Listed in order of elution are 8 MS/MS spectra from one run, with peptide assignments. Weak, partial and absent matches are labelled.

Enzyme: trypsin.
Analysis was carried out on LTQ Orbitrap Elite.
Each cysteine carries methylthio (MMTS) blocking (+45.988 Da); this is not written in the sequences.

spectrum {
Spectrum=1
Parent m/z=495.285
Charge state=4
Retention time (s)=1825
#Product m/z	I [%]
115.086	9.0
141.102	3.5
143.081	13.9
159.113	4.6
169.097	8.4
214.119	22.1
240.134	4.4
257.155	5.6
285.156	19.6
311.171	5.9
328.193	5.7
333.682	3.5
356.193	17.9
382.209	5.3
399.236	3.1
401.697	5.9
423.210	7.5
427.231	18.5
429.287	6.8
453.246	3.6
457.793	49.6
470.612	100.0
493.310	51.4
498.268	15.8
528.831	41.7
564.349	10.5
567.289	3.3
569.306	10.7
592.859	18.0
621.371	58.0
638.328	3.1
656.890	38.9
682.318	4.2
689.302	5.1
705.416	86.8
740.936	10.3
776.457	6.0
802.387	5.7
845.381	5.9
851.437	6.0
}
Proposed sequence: AAAAAAAADKPQAQKKAPAPK isolated at M+3
Confidence in the match: 80%
Lower-ranked matches: none
Precursor neutral mass: 1977.111 Da (M+3 peak)
Labelled peaks: b2 +AA = 143.08 | b3 +A = 214.12 | b4 +A = 285.16 | b5 +A = 356.19 | b6 +A = 427.23 | b7 +A = 498.27 | b8 +A = 569.31 | a2 = 115.09 | a6 = 399.24

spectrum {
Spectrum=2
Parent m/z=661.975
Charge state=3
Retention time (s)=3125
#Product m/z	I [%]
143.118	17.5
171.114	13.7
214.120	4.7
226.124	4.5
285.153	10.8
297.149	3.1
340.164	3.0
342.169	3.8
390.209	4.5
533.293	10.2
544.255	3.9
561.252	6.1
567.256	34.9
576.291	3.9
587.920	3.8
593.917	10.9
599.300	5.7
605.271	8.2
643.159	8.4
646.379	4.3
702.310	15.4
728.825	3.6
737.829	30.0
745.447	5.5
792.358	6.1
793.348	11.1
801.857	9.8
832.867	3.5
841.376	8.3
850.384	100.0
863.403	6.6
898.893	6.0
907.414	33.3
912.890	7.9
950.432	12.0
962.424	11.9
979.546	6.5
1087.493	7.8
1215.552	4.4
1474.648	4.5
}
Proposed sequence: AVNPQAGMQHSAESWGTGR
Confidence in the match: 99%
Lower-ranked matches: none
PTMs: none; Molecular formula: C82H126N28O28S; Bonds covered: 12 of 18; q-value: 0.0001; Precursor neutral mass: 1982.903 Da
Labelled peaks: y4 = 390.21 | y5 +W = 576.29 | y7 +ES = 792.36 | y8 +A = 863.40 | y9 +S = 950.43 | y10 +H = 1087.49 | y10++ = 544.26 | y11 +Q = 1215.55 | y13++ +GM = 702.31 | y14 +A = 1474.65 | y14++ = 737.83 | y15++ +Q = 801.86 | y16++ +P = 850.38 | y16+++ = 567.26 | y17++ +N = 907.41 | y17+++ = 605.27 | b2 +AV = 171.11 | b3 +N = 285.15 | y14-H2O++ = 728.83 | y15-NH3++ = 793.35 | y16-H2O++ = 841.38 | y17-NH3++ = 898.89 | a2 = 143.12 | int(VN) = 214.12 | int(NPQ) = 340.16

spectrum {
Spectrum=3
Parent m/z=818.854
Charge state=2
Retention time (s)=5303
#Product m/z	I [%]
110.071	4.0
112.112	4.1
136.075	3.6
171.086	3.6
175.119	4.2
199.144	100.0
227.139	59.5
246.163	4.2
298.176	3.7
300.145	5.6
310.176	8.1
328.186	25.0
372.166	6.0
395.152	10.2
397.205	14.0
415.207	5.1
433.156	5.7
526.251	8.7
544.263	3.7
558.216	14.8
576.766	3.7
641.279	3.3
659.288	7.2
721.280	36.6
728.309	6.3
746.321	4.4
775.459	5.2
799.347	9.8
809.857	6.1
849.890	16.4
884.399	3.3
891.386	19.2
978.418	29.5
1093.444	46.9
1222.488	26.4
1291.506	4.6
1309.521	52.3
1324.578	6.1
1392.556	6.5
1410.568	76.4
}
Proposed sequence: (+26)-SLTSEDSAVYYCAR
Confidence in the match: 65%
Lower-ranked matches: none
Precursor neutral mass: 1635.693 Da
Labelled peaks: y1 +R = 175.12 | y3 +CA = 395.15 | y4 +Y = 558.22 | y5 +Y = 721.28 | y7 +AV = 891.39 | y8 +S = 978.42 | y9 +D = 1093.44 | y10 +E = 1222.49 | y11 +S = 1309.52 | y12 +T = 1410.57 | b2 +(+26)-SL = 227.14 | b3 +T = 328.19 | b5 +SE = 544.26 | b6 +D = 659.29 | b7 +S = 746.32 | y11-H2O = 1291.51 | y12-H2O = 1392.56 | b3-H2O = 310.18 | b4-H2O = 397.21 | b5-H2O = 526.25 | b6-H2O = 641.28 | b7-H2O = 728.31 | b8-H2O = 799.35 | a2 = 199.14 | int(TSED) = 433.16 | imm(Y) = 136.08

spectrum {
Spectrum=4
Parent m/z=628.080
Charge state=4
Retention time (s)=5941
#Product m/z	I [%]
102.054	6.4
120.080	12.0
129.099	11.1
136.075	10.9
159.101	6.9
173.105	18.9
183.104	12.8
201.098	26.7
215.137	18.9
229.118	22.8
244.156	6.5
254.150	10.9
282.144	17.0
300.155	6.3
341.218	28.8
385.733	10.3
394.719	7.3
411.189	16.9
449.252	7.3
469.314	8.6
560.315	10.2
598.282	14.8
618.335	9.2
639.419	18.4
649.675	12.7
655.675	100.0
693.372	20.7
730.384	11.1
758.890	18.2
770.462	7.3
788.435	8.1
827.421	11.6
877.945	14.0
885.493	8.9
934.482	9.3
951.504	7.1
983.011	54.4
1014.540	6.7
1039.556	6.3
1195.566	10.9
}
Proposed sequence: EAVELPLTHPEIYEDMGIKPPK isolated at M+3
Confidence in the match: 99%
Lower-ranked matches: none
PTMs: none; Molecular formula: C114H180N26O35S; Bonds covered: 13 of 21; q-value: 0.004; Precursor neutral mass: 2508.291 Da (M+3 peak)
Labelled peaks: y3 +PPK = 341.22 | y4 +K = 469.31 | y6 +GI = 639.42 | y7 +M = 770.46 | y7++ = 385.73 | y8 +D = 885.49 | y9 +E = 1014.54 | y13++ = 758.89 | y14++ +H = 827.42 | y15++ +T = 877.95 | y16++ +L = 934.48 | y17++ +P = 983.01 | y17+++ = 655.68 | y18++ +L = 1039.56 | y18+++ = 693.37 | b3 +EAV = 300.16 | b3-H2O = 282.14 | b4-H2O = 411.19 | a1 = 102.05 | int(LT) = 215.14 | int(VE) = 229.12 | int(PLTH) = 449.25 | imm(Y) = 136.08

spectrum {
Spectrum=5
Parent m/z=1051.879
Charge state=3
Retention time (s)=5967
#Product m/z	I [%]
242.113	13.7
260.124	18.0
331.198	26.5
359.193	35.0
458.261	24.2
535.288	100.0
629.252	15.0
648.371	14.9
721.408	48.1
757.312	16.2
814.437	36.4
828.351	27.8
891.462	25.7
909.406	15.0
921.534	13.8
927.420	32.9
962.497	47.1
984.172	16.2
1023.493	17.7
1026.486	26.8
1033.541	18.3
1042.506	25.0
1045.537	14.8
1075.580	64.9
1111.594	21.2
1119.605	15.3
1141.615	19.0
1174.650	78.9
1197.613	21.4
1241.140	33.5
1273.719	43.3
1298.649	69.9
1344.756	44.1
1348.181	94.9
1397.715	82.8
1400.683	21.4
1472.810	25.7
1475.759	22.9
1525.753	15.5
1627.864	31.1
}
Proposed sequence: TTGVVVDSGDGVTHTVPIFEGYSLPHAIQR isolated at M+1
Confidence in the match: 90%
Lower-ranked matches: none
PTMs: none; Molecular formula: C140H218N38O45; Bonds covered: 13 of 29; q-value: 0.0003; Precursor neutral mass: 3152.615 Da (M+1 peak)
Labelled peaks: y6 = 721.41 | y8 +SL = 921.53 | y10 +GY = 1141.62 | y14 = 1627.86 | y14++ = 814.44 | y18++ = 1033.54 | y20++ +GV = 1111.59 | y22++ +GD = 1197.61 | y23++ +S = 1241.14 | y24++ +D = 1298.65 | y25++ +V = 1348.18 | y26++ +V = 1397.72 | y28++ +GV = 1475.76 | y28+++ = 984.17 | b3 +TTG = 260.12 | b4 +V = 359.19 | b5 +V = 458.26 | b16 = 1525.75 | b3-H2O = 242.11 | a4 = 331.20 | prec-H2O+++ = 1045.54

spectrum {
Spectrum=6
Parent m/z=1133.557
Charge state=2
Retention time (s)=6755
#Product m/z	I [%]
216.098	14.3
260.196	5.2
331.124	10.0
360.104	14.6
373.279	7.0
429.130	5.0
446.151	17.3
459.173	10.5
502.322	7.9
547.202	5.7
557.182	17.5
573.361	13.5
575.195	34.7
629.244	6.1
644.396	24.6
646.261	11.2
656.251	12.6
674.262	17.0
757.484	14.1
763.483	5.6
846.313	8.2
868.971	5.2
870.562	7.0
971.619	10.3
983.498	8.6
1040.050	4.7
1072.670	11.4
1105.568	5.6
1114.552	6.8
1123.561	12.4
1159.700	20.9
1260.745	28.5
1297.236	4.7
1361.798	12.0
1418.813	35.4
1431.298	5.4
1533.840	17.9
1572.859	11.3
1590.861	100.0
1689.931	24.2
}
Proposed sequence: SQDDEVGDGTTSTTLLAAELLK isolated at M+2
Confidence in the match: 90%
Lower-ranked matches: none
PTMs: none; Molecular formula: C94H158N24O40; Bonds covered: 19 of 21; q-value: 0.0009; Precursor neutral mass: 2265.099 Da (M+2 peak)
Labelled peaks: y2 +LK = 260.20 | y3 +L = 373.28 | y4 +E = 502.32 | y5 +A = 573.36 | y6 +A = 644.40 | y7 +L = 757.48 | y8 +L = 870.56 | y9 +T = 971.62 | y10 +T = 1072.67 | y11 +S = 1159.70 | y12 +T = 1260.75 | y13 +T = 1361.80 | y14 +G = 1418.81 | y15 +D = 1533.84 | y16 +G = 1590.86 | y17 +V = 1689.93 | b2 +SQ = 216.10 | b3 +D = 331.12 | b4 +D = 446.15 | b5 +E = 575.20 | b6 +V = 674.26 | b8 +GD = 846.31 | y16-H2O = 1572.86 | b4-NH3 = 429.13 | b5-H2O = 557.18 | b6-H2O = 656.25 | a5 = 547.20 | prec-H2O++ = 1123.56 | int(DDE) = 360.10 | int(DDEV) = 459.17

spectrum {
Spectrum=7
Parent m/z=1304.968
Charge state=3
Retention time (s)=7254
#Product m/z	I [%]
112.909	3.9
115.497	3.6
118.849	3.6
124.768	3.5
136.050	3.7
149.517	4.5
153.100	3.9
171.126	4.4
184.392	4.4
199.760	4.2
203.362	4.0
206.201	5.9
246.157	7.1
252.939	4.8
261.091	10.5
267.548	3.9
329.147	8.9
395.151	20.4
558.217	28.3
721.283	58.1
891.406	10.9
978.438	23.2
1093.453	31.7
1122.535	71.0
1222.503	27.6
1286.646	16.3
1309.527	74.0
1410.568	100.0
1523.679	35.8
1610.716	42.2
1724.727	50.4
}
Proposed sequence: FKSKATLTVDKPSSTAYM(ox)QLSSLTSEDSAVYYCAR isolated at M+2
Confidence in the match: 80%
Lower-ranked matches: FKSKATLTVDKP(ox)SSTAYMQLSSLTSEDSAVYYCAR isolated at M+2 - 5%
The doubt is over which residue is modified.
Precursor neutral mass: 3911.882 Da (M+2 peak)
Labelled peaks (first sequence): y2 +AR = 246.16 | y3 +C = 395.15 | y4 +Y = 558.22 | y5 +Y = 721.28 | y7 +AV = 891.41 | y8 +S = 978.44 | y9 +D = 1093.45 | y10 +E = 1222.50 | y11 +S = 1309.53 | y12 +T = 1410.57 | y13 +L = 1523.68 | y14 +S = 1610.72

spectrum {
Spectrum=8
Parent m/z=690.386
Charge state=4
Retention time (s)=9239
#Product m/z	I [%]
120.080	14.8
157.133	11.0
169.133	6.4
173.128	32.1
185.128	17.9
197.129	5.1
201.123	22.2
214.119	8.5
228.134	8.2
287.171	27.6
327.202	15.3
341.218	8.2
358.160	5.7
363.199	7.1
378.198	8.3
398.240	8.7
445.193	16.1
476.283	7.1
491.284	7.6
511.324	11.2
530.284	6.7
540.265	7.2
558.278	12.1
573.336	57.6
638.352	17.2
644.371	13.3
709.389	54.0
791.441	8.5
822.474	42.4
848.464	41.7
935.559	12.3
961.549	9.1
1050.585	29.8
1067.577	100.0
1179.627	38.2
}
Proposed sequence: LAVNLIPFPRLHFFMIGFAPLTSR isolated at M+1
Confidence in the match: 70%
Lower-ranked matches: LAVN(deam)LIPFPRLHFFMIGFAPLTSR - 15%
Deamidation and a 13C precursor both add about 1 Da.
Precursor neutral mass: 2757.515 Da (M+1 peak)
Labelled peaks (first sequence): y3 +TSR = 363.20 | y4 +L = 476.28 | y5 +P = 573.34 | y5++ = 287.17 | y6 +A = 644.37 | y7 +F = 791.44 | y8 +G = 848.46 | y9 +I = 961.55 | y18++ = 1067.58 | b2 +LA = 185.13 | b4 +VN = 398.24 | b5 +L = 511.32 | a2 = 157.13 | int(VN) = 214.12 | int(NL) = 228.13 | int(VNL) = 327.20 | int(NLI) = 341.22 | imm(F) = 120.08